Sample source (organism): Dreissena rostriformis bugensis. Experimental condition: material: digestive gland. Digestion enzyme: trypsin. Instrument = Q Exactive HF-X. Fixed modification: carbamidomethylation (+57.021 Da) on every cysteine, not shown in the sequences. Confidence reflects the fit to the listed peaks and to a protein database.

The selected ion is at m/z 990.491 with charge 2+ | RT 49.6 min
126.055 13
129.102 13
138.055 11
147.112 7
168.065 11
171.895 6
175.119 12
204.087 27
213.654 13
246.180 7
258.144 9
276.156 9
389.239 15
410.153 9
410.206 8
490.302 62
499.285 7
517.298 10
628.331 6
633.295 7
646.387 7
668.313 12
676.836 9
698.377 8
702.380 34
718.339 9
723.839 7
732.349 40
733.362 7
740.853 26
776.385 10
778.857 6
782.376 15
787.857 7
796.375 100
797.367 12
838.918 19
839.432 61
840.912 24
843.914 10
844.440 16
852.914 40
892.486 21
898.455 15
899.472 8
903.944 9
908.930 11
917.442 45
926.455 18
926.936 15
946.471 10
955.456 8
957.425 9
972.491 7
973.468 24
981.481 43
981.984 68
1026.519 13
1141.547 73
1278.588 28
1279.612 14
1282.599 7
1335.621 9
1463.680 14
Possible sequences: {"LADELRAEQDHGQQIEK": "secure, 99%"}
Elemental formula: C82H134N26O31 | Calculated mass: 1978.9708 Da | Share of listed intensity explained: 63% | Backbone bonds with an ion: 12 of 16 | Precursor neutral mass: 1978.967 Da | Order not shown by the fragments: L1-D3, L5-R6, A7-E8
Annotated peaks:
796.375  b14++
1141.547  b10+
981.984  precursor-NH3++
839.432  y7+
917.442  b16++
981.481  precursor-H2O++
852.914  b15++
732.349  b13++
702.380  y6+
1278.588  b11+
840.912  y14++
389.239  y3+
898.455  b8+
1463.680  b13+
1026.519  b9+
129.102  y1-H2O+
668.313  b12++
908.930  b16-NH3++
776.385  y13++
517.298  y4+
843.914  b15-H2O++
276.156  y2+
1335.621  b12+
258.144  y2-H2O+
698.377  b6+
723.839  b13-NH3++
1282.599  y11+
147.112  y1+
633.295  y11-NH3++
499.285  y4-H2O+
787.857  b14-NH3++
628.331  y5-NH3+